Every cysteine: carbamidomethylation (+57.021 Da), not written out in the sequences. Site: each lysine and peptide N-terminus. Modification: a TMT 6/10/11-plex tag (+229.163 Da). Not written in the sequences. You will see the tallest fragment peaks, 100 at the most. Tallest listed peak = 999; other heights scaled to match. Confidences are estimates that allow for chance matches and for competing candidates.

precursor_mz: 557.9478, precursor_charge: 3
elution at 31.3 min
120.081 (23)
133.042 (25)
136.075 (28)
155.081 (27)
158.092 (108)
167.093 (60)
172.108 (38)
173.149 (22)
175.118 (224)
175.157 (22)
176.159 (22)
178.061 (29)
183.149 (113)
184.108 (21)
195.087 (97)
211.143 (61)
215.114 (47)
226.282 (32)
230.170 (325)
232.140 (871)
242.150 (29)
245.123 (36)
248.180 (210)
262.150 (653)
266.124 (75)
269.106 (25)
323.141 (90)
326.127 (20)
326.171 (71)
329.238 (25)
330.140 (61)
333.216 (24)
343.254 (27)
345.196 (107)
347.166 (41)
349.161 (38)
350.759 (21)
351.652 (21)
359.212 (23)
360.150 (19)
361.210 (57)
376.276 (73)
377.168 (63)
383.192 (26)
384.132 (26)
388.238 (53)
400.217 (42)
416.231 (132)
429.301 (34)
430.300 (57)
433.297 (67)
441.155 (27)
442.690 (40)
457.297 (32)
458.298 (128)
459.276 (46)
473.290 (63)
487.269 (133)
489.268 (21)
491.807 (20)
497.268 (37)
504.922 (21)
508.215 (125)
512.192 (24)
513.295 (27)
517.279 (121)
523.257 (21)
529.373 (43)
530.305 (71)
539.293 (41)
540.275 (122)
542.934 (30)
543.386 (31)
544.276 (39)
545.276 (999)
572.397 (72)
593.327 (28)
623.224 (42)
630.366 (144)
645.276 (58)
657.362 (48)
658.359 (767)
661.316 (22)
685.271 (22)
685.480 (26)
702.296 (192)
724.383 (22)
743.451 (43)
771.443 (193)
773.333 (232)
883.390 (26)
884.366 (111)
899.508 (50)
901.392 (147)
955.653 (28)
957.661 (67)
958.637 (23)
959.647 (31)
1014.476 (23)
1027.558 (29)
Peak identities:
175.12: y1 +R
262.15: y2 +S
508.22: y4 +MD
645.28: y5 +H
323.14: y5²⁺
702.30: y6 +G
351.65: y6²⁺
773.33: y7 +A
901.39: y8 +Q
1014.48: y9 +I
345.20: b1 +D
416.23: b2 +A
545.28: b3 +E
658.36: b4 +L
771.44: b5 +I
899.51: b6 +Q
1027.56: b8 +AG
158.09: y1-NH3
245.12: y2-NH3
360.15: y3-NH3
685.27: y6-NH3
883.39: y8-H2O
884.37: y8-NH3
442.69: y8-NH3²⁺
388.24: a2
517.28: a3
630.37: a4
743.45: a5
167.09: int GH-CO
195.09: int GH
242.15: int IQ
266.12: int AGH
269.11: int HM
326.13: int GHM
384.13: int HMD
441.16: int GHMD
230.17: tag ion
Best match: DAELIQAGHMDSR 99%
Error: -2.0 ppm
Intensity explained: 60%
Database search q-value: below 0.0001
Source protein: Bromodomain-containing protein 8 (BRD8, Q9H0E9)
Residues: 125-137
Measured neutral mass: 1670.822 Da
Residues the ladder does not order: M10-D11

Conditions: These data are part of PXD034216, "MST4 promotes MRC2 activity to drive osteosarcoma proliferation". Species of origin: Homo sapiens. Recorded for this sample: strain: SaOS-2; material: osteosarcoma cells; tmt mix: MST4 overexpression and empty vector control, three replicates each. Enzyme used for proteolysis: trypsin. Acquisition: HCD on Orbitrap Fusion.